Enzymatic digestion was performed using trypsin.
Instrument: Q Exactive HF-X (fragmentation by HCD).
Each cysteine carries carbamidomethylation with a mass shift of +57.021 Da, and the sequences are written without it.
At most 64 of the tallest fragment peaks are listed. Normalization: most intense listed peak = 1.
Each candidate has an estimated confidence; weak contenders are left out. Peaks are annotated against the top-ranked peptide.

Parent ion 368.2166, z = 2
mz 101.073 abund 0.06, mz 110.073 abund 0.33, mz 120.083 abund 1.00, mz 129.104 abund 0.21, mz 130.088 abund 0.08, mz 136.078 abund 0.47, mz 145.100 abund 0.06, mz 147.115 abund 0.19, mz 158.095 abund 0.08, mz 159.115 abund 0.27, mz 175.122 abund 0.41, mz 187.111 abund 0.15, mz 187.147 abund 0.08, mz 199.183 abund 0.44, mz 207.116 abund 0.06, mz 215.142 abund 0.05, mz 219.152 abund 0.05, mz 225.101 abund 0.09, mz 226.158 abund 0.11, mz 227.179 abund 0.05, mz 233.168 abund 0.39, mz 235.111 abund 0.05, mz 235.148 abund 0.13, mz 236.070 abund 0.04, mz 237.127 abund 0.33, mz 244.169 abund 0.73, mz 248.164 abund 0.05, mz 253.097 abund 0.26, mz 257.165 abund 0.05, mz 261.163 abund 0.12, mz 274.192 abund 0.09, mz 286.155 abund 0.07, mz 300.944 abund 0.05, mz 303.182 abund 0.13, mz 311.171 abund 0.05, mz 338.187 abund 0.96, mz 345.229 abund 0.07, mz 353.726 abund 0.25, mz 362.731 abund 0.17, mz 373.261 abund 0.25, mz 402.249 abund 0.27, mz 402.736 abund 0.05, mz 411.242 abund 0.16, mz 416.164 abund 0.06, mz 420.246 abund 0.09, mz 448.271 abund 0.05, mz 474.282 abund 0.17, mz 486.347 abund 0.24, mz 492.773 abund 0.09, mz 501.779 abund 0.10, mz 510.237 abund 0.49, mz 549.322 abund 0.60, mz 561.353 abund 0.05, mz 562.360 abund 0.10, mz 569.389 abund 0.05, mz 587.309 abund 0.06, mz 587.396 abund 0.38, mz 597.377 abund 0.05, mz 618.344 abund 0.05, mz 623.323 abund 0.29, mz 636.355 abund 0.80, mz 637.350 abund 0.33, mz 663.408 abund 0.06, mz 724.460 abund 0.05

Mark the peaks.
y(1): 175.122
y(3): 345.229
y(4): 402.249
y(5): 549.322
y(6): 636.355
b(2): 187.111
y(1)-NH3: 158.095
y(6)-H2O: 618.344
a(2): 159.115
Imm-F: 120.083

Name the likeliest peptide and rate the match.
VSFGGLR, firm, 98%